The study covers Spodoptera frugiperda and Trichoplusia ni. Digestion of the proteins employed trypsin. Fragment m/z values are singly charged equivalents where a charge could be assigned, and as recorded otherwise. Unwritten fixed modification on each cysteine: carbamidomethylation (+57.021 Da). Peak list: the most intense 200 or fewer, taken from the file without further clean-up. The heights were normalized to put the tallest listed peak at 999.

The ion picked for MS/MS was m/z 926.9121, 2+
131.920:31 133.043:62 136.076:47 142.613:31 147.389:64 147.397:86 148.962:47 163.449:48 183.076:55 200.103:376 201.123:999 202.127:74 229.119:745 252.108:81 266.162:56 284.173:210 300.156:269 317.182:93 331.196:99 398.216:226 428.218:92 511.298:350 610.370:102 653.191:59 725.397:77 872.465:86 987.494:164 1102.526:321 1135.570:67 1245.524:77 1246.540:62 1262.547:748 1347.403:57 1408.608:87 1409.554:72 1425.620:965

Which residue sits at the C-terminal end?
K, lysine.

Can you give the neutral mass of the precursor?
It is 1851.810 Da, since (m/z − 1.00728) × 2 gives that value.

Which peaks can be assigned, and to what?
284.173 is y2+, 398.216 is y3+, 511.298 is y4+, 610.370 is y5+, 725.397 is y6+, 872.465 is y7+, 987.494 is y8+, 1102.526 is y9+, 1262.547 is y10+, 1425.620 is y11+, 229.119 is b2+, 300.156 is b3+, 428.218 is b4+, 266.162 is y2-H2O+, 1245.524 is y10-NH3+, 201.123 is a2+, 200.103 is int. AQ, 252.108 is int. NH, 133.043 is immonium C(cam), 136.076 is immonium Y, 202.127 is a2+ isotope

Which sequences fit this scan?
DIAQYCDDFDVLNHK
Reliability: 0.99

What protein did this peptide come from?
Ubiquitin-like domain-containing CTD phosphatase 1 (LOC113498953, A0A7E5W461, Trichoplusia ni), residues 298 to 312.

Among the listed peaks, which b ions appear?
b2, b3 and b4.

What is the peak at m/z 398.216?
The signal at m/z 398.216 is annotated y3+: the last 3 residues (NHK), charge 1+.

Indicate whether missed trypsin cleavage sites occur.
Zero missed sites.